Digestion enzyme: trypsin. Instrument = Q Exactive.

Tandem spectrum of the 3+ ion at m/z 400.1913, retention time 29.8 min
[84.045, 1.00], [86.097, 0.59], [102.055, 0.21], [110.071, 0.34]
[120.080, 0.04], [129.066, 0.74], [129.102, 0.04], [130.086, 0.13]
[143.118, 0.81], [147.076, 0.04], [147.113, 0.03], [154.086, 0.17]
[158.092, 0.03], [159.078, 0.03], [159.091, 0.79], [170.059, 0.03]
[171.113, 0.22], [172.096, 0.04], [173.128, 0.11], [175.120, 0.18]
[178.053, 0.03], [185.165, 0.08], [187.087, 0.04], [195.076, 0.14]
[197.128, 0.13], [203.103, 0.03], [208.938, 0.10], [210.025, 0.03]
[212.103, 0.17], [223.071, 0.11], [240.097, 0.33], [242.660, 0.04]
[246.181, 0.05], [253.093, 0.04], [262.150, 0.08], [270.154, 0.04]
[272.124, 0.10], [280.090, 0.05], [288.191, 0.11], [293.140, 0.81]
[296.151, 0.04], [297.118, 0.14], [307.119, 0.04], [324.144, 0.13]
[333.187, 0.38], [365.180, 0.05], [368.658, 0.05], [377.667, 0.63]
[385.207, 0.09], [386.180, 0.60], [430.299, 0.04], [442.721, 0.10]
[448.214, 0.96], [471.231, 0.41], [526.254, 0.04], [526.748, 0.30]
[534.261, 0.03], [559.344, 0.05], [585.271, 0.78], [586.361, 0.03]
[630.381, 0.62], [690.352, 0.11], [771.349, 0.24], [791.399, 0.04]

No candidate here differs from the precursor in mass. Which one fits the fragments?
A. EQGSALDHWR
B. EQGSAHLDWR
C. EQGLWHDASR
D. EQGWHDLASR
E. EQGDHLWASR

C.

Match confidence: confident, 99%
Peak labels: 175.12 [y1 +R], 262.15 [y2 +S], 333.19 [y3 +A], 448.21 [y4 +D], 585.27 [y5 +H], 293.14 [y5(2+)], 771.35 [y6 +W], 386.18 [y6(2+)], 442.72 [y7(2+) +L], 471.23 [y8(2+) +G], 158.09 [y1-NH3], 377.67 [y6-NH3(2+)], 526.25 [y9-H2O(2+)], 526.75 [y9-NH3(2+)], 240.10 [b2-H2O], 297.12 [b3-H2O], 102.06 [a1], 143.12 [GL-CO internal], 159.08 [AS internal], 171.11 [GL internal], 253.09 [HD internal], 296.15 [WH-CO internal], 324.14 [WH internal], 84.05 [immonium E-H2O], 86.10 [immonium L/I], 110.07 [immonium H], 159.09 [immonium W]